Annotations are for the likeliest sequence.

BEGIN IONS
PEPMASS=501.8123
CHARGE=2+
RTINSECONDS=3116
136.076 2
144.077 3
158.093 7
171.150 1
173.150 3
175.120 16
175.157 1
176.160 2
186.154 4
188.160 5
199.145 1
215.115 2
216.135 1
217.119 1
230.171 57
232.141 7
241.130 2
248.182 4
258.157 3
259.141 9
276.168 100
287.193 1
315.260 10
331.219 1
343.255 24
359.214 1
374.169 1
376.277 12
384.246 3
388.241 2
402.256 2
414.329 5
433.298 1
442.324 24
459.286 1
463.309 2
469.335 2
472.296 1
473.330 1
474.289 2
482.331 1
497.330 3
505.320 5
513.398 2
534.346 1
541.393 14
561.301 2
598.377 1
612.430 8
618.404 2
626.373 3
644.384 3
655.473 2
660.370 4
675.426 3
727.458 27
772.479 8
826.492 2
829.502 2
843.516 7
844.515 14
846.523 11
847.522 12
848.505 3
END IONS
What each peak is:
ion	m/z
y1	175.120
y2	276.168
y5	561.301
y6	660.370
b1	343.255
b2	442.324
b3	541.393
b4	612.430
b5	727.458
y1-NH3	158.093
y2-H2O	258.157
y2-NH3	259.141
y3-NH3	374.169
a1	315.260
a2	414.329
a3	513.398
VV-CO internal	171.150
VV internal	199.145
whole tag	230.171
Leading candidate: [TMT6plex]-LVVADTR, probability 0.99
Mods: a TMT 6/10/11-plex tag on the N-terminus
Calculated mass: 1001.6072 Da
Mass error: +2.8 ppm
Residues whose order the peaks leave open: none

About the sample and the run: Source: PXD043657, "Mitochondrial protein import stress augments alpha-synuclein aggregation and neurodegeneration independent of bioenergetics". The sample under study is from Mus musculus. The protease used was trypsin. Spectra from Orbitrap Fusion Lumos.